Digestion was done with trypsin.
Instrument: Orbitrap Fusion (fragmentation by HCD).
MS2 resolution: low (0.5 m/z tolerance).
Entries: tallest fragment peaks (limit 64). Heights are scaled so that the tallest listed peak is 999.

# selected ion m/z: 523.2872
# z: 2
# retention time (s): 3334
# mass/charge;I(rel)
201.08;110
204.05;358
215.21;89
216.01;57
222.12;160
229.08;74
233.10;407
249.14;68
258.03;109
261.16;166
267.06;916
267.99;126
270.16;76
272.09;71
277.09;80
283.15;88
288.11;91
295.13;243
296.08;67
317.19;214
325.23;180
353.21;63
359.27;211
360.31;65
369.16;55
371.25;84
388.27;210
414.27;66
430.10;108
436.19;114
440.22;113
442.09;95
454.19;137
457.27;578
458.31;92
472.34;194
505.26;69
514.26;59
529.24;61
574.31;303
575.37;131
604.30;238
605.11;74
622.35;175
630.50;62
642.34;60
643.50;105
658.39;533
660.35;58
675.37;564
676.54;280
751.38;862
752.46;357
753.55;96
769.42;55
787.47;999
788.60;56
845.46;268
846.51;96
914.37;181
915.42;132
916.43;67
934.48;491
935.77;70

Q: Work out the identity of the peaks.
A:
201.08  b2
204.05  y2
258.03  b3
317.19  y3
353.21  b4-H2O
371.25  b4 or y4-NH3
388.27  y4
414.27  y8-H2O^2+
454.19  b5-H2O
472.34  b5
514.26  precursor-H2O^2+
574.31  y5
575.37  y5 iso1
658.39  b6
675.37  y6
676.54  y6 iso1
845.46  y8
846.51  y8 iso1

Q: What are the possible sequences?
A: EAGLTWAIGK
Conf.: 0.99
Other candidates: n/a

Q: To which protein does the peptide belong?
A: Aminomethyltransferase, mitochondrial (GDCST, O65396), residues 290 to 299; it is shared, with other genes numbering 1.

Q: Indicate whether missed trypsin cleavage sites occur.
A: No, none.

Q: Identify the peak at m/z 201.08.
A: m/z 201.08: b2, the first 2 residues (EA), charge 1+.